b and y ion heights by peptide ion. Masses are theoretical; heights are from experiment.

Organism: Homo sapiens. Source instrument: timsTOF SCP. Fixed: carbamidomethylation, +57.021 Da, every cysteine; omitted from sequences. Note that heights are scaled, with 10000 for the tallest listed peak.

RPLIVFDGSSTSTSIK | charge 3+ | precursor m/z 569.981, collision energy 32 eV
347.2289 | 7554 <y3>; 367.2452 | 4460 <b3>; 421.2502 | 10000 <b7(2+)>; 480.3293 | 7983 <b4>; 579.3977 | 7192 <b5>;
636.3563 | 2949 <y6>; 723.3883 | 6260 <y7>; 726.4661 | 4172 <b6>; 841.4930 | 5684 <b7>; 867.4418 | 5757 <y9>;
898.5145 | 3381 <b8>

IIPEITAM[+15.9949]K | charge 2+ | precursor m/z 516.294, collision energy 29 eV
365.1853 | 3796 <y3>; 466.2330 | 8706 <y4>; 566.3548 | 10000 <b5>; 579.3171 | 5928 <y5>; 708.3597 | 6758 <y6>;
805.4124 | 8149 <y7>

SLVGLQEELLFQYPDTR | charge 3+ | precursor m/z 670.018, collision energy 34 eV
244.6268 | 7451 <y4(2+)>; 276.1666 | 5605 <y2>; 326.1585 | 5796 <y5(2+)>; 357.2133 | 3503 <b4>; 390.1878 | 10000 <y6(2+)>;
391.1936 | 4141 <y3>; 488.2463 | 6304 <y4>; 651.3097 | 8472 <y5>; 727.3985 | 6304 <b7>; 779.3682 | 5415 <y6>;
856.4411 | 3950 <b8>; 926.4366 | 4395 <y7>; 969.5251 | 4395 <b9>; 1039.5208 | 3503 <y8>; 1152.6047 | 8091 <y9>

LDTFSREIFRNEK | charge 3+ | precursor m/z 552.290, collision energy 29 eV
330.1660 | 6030 <b3>; 589.8174 | 4924 <y9(2+)>; 663.3517 | 4773 <y10(2+)>; 693.3679 | 3669 <y5>; 713.8755 | 10000 <y11(2+)>;
720.3675 | 3718 <b6>; 754.8782 | 3115 <b12(2+)>; 771.3890 | 4673 <y12(2+)>; 806.4519 | 2512 <y6>; 849.4101 | 5527 <b7>;
935.4945 | 1256 <y7>